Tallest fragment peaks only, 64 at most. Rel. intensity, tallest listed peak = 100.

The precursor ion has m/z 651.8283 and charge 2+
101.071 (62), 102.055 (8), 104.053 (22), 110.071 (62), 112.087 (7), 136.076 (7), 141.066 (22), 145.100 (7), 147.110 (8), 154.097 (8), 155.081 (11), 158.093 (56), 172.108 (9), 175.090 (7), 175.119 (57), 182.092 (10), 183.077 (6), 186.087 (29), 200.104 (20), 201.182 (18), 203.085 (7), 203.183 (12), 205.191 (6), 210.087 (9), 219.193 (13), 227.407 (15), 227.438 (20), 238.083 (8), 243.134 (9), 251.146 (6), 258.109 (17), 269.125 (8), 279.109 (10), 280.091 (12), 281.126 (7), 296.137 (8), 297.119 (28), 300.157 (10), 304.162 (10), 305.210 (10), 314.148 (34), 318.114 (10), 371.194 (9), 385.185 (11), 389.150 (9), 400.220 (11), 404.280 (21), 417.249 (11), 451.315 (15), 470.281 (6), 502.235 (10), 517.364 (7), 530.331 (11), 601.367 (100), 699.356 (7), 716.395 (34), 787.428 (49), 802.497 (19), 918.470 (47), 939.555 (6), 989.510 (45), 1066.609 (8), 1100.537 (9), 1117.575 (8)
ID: NAQAMADALLER
Conf.: 0.99
Precursor mass error: +1.7 ppm; Intensity explained: 66%; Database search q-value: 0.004; Protein: Serine hydroxymethyltransferase (SHMT2, A0A452DPN1); Residues: 355-366; Organism: Capra hircus; Stretches of unproven order: N1-A2
What each peak is: y(1) (175.119); y(2) (304.162); y(3) (417.249); y(4) (530.331); y(5) (601.367); y(6) (716.395); y(7) (787.428); y(8) (918.470); y(9) (989.510); y(10) (1117.575); b(2) (186.087); b(3) (314.148); b(4) (385.185); y(3)-NH3 (400.220); y(10)-NH3 (1100.537); b(3)-H2O (296.137); b(3)-NH3 (297.119); a(2) (158.093); int AQ-CO (172.108); int AM-CO (175.090); int AQ (200.104); int AM (203.085); int LE (243.134); int ADA (258.109); int DAL (300.157); int MAD (318.114); int ADAL (371.194); int AMAD (389.150); immonium Q (101.071); immonium E (102.055); immonium M (104.053); immonium R-NH3 (112.087)

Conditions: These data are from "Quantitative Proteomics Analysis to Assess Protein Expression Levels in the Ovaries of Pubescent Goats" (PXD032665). The analysed material came from Capra hircus. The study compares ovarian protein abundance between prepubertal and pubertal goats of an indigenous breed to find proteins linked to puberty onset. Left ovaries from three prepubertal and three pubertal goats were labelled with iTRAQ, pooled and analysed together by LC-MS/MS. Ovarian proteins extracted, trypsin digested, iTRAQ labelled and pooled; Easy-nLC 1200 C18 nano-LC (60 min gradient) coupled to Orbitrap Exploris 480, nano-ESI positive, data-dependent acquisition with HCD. Experimental condition: strain: Anhui white goat; material: ovary; itraq mix: prepubertal and pubertal ovaries. The proteins were cleaved with trypsin.